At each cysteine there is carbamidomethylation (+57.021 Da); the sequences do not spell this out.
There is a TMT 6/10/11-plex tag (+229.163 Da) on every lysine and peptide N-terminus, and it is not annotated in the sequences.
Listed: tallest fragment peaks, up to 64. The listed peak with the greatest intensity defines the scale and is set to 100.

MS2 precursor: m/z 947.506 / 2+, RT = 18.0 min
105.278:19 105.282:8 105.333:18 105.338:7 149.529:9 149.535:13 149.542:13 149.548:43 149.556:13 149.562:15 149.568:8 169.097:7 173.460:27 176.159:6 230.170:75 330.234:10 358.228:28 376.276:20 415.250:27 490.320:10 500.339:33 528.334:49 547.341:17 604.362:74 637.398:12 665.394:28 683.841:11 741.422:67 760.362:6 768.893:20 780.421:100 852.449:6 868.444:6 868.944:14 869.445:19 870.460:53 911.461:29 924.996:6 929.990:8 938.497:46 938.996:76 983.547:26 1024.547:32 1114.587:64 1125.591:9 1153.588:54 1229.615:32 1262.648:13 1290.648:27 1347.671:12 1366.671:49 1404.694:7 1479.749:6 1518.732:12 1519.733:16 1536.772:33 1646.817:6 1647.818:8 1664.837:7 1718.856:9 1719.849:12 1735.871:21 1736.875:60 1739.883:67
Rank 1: QGIHDMLEHGGNK 0.99
PTMs: only the fixed ones
Elemental formula: C75[13C]8H134N22[15N]2O24S
Calculated mass: 1892.9933 Da
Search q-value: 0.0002
Source protein: Parkin coregulated gene protein (PACRG, Q96M98)
Position in protein: 129-141
Protein's organism: Homo sapiens
Residues the ladder does not order: none
Marked peaks:
m/z 780.421: b5
m/z 938.996: p-NH3²⁺
m/z 230.170: cleaved tag
m/z 604.362: y4
m/z 741.422: y5
m/z 1114.587: y8
m/z 1153.588: b8
m/z 870.460: y6
m/z 528.334: b3
m/z 1366.671: y10
m/z 938.497: p-H2O²⁺
m/z 500.339: a3
m/z 1536.772: y12
m/z 1024.547: b7
m/z 1229.615: y9
m/z 911.461: b6
m/z 358.228: b1
m/z 665.394: b4
m/z 1290.648: b9
m/z 415.250: b2
m/z 983.547: y7
m/z 376.276: y1
m/z 768.893: y12²⁺
m/z 547.341: y3
m/z 1519.733: b12 13C
m/z 1262.648: a9
m/z 1347.671: b10
m/z 1518.732: b12
m/z 637.398: a4
m/z 683.841: y10²⁺
m/z 490.320: y2
m/z 330.234: a1
m/z 1125.591: a8
m/z 1404.694: b11
m/z 1479.749: y11
m/z 852.449: y6-H2O

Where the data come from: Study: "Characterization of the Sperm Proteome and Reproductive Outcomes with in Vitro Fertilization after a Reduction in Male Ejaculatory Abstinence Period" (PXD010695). The sample originates from Homo sapiens. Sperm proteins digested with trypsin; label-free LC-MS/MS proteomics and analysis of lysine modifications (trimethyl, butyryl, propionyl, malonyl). The sample: material: sperm from semen; clinical group: normal. Digestion: trypsin. Instrument: Orbitrap Fusion, HCD.